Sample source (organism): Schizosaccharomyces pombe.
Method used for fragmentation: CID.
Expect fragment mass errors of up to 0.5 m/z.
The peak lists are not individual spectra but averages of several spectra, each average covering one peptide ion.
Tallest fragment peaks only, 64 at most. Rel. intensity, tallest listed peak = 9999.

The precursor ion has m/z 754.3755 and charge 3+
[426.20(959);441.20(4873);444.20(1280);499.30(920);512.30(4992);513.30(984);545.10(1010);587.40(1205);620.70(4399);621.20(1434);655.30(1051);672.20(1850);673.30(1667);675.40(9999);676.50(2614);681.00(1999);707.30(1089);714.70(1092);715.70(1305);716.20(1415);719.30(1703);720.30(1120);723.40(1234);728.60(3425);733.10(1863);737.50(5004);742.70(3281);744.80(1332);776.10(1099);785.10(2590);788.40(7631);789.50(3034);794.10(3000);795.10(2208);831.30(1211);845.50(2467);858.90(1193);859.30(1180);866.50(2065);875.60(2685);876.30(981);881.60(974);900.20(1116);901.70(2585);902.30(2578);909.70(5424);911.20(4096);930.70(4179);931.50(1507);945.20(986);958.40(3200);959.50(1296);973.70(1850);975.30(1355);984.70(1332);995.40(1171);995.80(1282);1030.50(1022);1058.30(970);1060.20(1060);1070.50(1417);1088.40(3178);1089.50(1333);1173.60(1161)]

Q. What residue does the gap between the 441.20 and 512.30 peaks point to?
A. For a gap of 71.10, the match is alanine (A), with residue mass 71.04.

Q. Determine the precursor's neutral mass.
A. Computed: 2260.105 Da. Method: (m/z − 1.00728) × 3.

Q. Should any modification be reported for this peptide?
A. Yes, oxidation on M20.

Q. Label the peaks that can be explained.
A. 441.20: y3, 512.30: y4, 675.40: y5, 788.40: y6, 958.40: y8, 1173.60: y10, 716.20: y13 2+, 858.90: y16 2+, 909.70: y17 2+, 945.20: y18 2+, 995.80: y19 2+, 1060.20: y20 2+, 444.20: b5, 831.30: b9, 975.30: b11, 1088.40: b12, 681.00: b15 2+, 737.50: b16 2+, 794.10: b17 2+, 875.60: b18 2+, 911.20: b19 2+, 984.70: b20 2+, 1058.30: b21 2+, 426.20: b5-H2O, 655.30: b7-H2O, 728.60: b16-H2O 2+, 545.10: b12 2+ or b6, 513.30: y4 isotope, 676.50: y5 isotope, 789.50: y6 isotope, 959.50: y8 isotope, 1089.50: b12 isotope

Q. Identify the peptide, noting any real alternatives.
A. {"AAETATQSASGISQGILYAM(+15.99)FK": "99%"}

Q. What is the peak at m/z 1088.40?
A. The annotation at m/z 1088.40 is b12, which stands for the first 12 residues (AAETATQSASGI), charge 1+.

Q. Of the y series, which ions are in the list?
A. y3, y4, y5, y6, y8, y10, y13, y16, y17, y18, y19 and y20.

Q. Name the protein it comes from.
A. Aromatic amino acid aminotransferase C56E4.03 (SPAC56E4.03, O14192), residues 321 to 342.

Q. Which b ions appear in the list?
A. b5, b9, b11, b12, b15, b16, b17, b18, b19, b20 and b21.